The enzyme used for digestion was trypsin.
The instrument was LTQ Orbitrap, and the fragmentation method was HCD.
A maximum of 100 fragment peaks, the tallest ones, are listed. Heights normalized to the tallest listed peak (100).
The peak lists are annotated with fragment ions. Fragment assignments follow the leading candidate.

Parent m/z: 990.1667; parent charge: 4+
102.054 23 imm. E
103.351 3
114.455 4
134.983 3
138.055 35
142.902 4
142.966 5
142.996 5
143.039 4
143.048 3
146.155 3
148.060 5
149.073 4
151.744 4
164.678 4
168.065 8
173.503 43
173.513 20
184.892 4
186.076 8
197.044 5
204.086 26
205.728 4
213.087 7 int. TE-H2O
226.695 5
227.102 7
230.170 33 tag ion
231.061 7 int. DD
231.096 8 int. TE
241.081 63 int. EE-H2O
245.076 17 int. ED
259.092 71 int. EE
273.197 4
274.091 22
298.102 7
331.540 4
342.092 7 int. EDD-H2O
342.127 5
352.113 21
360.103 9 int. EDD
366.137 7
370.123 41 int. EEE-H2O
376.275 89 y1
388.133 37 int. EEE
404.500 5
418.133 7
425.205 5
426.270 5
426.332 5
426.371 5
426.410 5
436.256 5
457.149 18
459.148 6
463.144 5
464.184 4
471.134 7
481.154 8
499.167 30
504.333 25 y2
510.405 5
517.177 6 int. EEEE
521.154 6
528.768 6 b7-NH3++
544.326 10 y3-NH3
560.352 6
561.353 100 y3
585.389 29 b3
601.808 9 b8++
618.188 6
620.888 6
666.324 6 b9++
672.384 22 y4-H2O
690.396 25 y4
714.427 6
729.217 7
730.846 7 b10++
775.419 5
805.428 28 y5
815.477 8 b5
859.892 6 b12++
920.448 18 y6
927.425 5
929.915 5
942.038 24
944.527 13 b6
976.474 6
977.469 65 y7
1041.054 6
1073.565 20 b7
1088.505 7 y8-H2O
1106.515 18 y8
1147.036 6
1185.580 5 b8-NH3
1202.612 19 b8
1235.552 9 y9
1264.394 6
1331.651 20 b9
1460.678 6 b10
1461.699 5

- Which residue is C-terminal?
  Lysine, symbol K.

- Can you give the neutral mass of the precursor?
  3956.638 Da = 4 × (m/z − 1.00728).

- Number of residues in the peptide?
  29 residues in total.

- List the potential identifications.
  NLK[+229.1629]TEEEEEEEEEEEEDDEEEEGDDEGQK[+229.1629] (firm, 99%)

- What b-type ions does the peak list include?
  b3, b5, b6, b7, b8, b9, b10 and b12.

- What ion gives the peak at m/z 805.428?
  The peak at m/z 805.428 belongs to y5, i.e. the last 5 residues (DEGQK), charge 1+.